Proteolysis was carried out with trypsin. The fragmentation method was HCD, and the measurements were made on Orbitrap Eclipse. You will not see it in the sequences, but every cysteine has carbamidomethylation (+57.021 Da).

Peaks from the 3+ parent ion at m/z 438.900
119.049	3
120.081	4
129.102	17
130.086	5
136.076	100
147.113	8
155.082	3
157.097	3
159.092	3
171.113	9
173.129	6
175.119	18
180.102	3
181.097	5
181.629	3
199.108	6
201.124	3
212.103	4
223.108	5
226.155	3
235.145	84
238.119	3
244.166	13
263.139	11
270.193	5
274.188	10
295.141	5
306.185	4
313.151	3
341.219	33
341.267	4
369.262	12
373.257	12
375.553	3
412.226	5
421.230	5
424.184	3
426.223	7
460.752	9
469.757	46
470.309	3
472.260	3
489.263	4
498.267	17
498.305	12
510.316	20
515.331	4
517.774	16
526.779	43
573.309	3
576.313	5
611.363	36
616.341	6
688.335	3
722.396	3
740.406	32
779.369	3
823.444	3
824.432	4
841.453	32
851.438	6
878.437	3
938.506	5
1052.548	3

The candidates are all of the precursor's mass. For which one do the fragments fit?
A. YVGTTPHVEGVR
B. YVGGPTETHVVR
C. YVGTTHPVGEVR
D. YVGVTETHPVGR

Choice B, YVGGPTETHVVR.

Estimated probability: 99%
Assignments: 129.10 = internal VG-CO | 136.08 = imm Y | 155.08 = internal GP | 157.10 = internal VG | 171.11 = internal PT-CO | 175.12 = y1+ | 181.10 = internal PT-H2O | 199.11 = internal PT | 212.10 = internal GGP | 235.15 = a2+ | 263.14 = b2+ | 274.19 = y2+ | 306.19 = y5++ | 313.15 = internal GGPT | 373.26 = y3+ | 412.23 = y7-H2O++ | 421.23 = y7++ | 460.75 = y8-H2O++ | 469.76 = y8++ | 489.26 = y9-H2O++ | 498.27 = y9++ | 510.32 = y4+ | 517.77 = y10-H2O++ | 526.78 = y10++ | 576.31 = y11++ | 611.36 = y5+ | 722.40 = y6-H2O+ | 740.41 = y6+ | 823.44 = y7-H2O+ | 824.43 = y7-NH3+ | 841.45 = y7+ | 938.51 = y8+ | 1052.55 = y10+
Probably mixed in: RIVEQDTMPPK (3+, m/z 438.57): 147.11 = y1+ | 244.17 = y2+ | 270.19 = b2+ | 341.22 = y3+ | 369.26 = b3+ | 472.26 = y4+ | 498.31 = b4+ | 573.31 = y5+ | 688.34 = y6+